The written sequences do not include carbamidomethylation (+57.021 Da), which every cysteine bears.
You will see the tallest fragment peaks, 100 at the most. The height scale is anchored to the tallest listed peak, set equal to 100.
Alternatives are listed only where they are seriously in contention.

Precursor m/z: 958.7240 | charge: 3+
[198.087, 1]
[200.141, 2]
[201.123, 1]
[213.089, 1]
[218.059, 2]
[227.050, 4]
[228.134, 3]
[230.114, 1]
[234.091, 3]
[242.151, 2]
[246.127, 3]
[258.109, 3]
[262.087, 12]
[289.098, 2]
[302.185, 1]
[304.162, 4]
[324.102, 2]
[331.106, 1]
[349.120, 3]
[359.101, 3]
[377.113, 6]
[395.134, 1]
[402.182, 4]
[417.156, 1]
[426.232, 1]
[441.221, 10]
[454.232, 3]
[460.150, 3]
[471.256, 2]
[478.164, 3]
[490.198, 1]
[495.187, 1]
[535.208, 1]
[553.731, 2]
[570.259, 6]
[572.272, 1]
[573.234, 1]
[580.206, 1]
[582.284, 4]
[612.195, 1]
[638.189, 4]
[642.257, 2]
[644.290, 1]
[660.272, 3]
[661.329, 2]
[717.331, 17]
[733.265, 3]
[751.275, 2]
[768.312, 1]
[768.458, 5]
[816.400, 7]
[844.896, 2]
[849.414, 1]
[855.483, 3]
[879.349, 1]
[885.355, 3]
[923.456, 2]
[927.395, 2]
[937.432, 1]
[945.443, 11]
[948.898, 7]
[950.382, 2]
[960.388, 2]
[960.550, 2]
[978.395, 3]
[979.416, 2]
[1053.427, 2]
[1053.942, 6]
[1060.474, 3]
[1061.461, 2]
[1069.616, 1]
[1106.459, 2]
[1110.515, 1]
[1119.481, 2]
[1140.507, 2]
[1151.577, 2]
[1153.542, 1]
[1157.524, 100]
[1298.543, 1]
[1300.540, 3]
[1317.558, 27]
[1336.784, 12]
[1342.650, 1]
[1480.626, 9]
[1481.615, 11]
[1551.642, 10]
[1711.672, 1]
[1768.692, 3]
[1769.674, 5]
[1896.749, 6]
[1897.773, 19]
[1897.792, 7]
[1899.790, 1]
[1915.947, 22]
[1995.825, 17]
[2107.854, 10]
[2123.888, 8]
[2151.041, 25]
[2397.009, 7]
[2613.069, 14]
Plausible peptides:
1. TCSECIQVGAGCAYCPDEVFEHER (prob. 99%)
PTMs: only the fixed ones
Calculated monoisotopic mass: 2873.1513 Da
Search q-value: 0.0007
Source protein: Integrin beta-4 isoform X1 (itgb4, A0AC58G6C8)
Neutral mass: 2873.150 Da
Fragment ions:
  200.141 int(QV-CO)
  213.089 int(PD)
  218.059 int(GC)
  228.134 int(QV)
  234.091 a2
  242.151 int(IQ)
  262.087 b2
  289.098 int(AGC)
  304.162 y2
  324.102 int(YC)
  331.106 b3-H2O
  349.120 b3
  359.101 int(CSE-H2O)
  377.113 int(CSE)
  402.182 int(CIQ)
  441.221 y3
  460.150 b4-H2O
  478.164 b4
  490.198 int(SECI)
  570.259 y4
  638.189 b5
  717.331 y5
  733.265 b6-H2O
  751.275 b6
  816.400 y6
  879.349 b7
  945.443 y7
  948.898 y16(2+)
  960.388 b8-H2O
  978.395 b8
  1053.427 y18-H2O(2+)
  1053.942 y18-NH3(2+)
  1060.474 y8
  1106.459 b10
  1140.507 y9-NH3
  1157.524 y9
  1298.543 y22-NH3(2+)
  1300.540 y10-NH3
  1317.558 y10
  1480.626 y11
  1551.642 y12
  1711.672 y13
  1768.692 y14
  1896.749 y16
  1995.825 y17
  2123.888 y18
  2397.009 y20
  2613.069 y22

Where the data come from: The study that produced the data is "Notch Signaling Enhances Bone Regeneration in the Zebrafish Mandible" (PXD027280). The biological source of the sample is Danio rerio. Sample details: material: regenerating mandible tissue. For digestion, trypsin was used. Acquisition instrument: Q Exactive HF. Fragment m/z values are singly charged equivalents where a charge could be assigned, and as recorded otherwise.